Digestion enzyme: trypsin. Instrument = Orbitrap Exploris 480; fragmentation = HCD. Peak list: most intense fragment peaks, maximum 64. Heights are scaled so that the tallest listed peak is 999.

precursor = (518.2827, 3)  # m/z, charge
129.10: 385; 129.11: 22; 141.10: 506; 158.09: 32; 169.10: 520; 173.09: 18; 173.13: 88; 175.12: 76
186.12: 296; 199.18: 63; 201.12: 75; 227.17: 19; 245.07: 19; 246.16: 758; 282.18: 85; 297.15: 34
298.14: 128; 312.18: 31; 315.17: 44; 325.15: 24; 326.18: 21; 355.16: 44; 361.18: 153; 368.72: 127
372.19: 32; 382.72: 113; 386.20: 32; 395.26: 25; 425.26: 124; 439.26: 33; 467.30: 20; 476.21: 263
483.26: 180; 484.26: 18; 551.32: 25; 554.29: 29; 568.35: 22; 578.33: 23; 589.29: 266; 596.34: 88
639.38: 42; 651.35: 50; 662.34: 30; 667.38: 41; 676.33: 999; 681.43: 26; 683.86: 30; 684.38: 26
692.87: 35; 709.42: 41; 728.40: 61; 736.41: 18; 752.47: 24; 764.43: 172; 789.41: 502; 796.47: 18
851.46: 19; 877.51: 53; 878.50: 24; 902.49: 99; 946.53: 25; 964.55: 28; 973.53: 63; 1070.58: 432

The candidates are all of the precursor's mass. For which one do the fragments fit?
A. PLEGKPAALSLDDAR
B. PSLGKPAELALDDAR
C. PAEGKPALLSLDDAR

Choice C, PAEGKPALLSLDDAR. The number of matched b and y ions is 13 for A, 7 for B and 23 for C.

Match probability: 0.99
Fragment matches: 676.33 = y6; 246.16 = y2; 169.10 = b2; 141.10 = a2; 789.41 = y7; 1070.58 = y10; 186.12 = internal GK; 589.29 = y5; 476.21 = y4; 483.26 = b5; 764.43 = b8; 361.18 = y3; 298.14 = b3; 382.72 = b8²⁺; 902.49 = y8; 173.13 = internal LS-CO; 282.18 = internal PAL; 175.12 = y1; 201.12 = internal LS; 199.18 = internal LL-CO; 973.53 = y9; 728.40 = y14²⁺; 877.51 = b9; 651.35 = b7; 315.17 = internal EGK; 355.16 = b4; 692.87 = y13²⁺; 297.15 = internal EGK-H2O; 439.26 = b9²⁺; 386.20 = y7-H2O²⁺; 158.09 = y1-NH3; 683.86 = y13-H2O²⁺; 964.55 = b10; 946.53 = b10-H2O; 395.26 = internal PALL; 129.11 = imm. R; 326.18 = b7²⁺; 227.17 = internal LL